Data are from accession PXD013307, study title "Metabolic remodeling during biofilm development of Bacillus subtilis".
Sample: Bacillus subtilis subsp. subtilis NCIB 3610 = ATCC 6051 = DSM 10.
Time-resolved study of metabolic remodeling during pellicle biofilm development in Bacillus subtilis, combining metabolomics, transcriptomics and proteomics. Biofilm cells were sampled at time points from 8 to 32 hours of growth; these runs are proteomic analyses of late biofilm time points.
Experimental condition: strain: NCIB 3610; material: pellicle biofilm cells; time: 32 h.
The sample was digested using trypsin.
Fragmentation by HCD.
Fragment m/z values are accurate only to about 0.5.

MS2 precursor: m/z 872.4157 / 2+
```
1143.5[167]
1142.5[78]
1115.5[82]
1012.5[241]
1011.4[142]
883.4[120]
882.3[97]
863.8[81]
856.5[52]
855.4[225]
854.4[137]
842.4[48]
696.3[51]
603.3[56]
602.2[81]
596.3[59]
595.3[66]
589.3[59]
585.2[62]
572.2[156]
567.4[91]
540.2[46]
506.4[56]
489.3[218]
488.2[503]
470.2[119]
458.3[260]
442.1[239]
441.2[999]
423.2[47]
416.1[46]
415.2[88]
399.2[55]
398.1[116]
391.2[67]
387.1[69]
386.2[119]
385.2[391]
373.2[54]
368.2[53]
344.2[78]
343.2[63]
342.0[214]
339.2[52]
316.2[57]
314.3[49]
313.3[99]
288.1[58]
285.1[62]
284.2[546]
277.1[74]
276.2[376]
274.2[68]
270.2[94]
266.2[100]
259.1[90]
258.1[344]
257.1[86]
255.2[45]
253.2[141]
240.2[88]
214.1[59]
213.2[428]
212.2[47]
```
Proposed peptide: LRDPLTGEEMNPDEK, very strong
Theoretical neutral mass: 1742.8145 Da
Share of listed intensity explained: 35%
Backbone bonds with an ion: 10 of 14
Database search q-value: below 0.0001
Protein match: ATP-dependent protease PrkA (prkA, P39134)
Protein positions: 508-522
Order not fixed by the main ion series: L1-R2, P4-L5, G7-E8, E14-K15
Assigned peaks: 253.2 [b2-NH3], 258.1 [y2-H2O], 270.2 [b2], 276.2 [y2], 368.2 [b3-NH3], 373.2 [y3-H2O], 385.2 [b3], 386.2 [b3 M+1], 391.2 [y3], 470.2 [y4-H2O], 488.2 [y4], 489.3 [y4 M+1], 567.4 [a5], 585.2 [y5-NH3], 595.3 [b5], 602.2 [y5], 696.3 [b6], 882.3 [b8], 1011.4 [b9], 1142.5 [b10]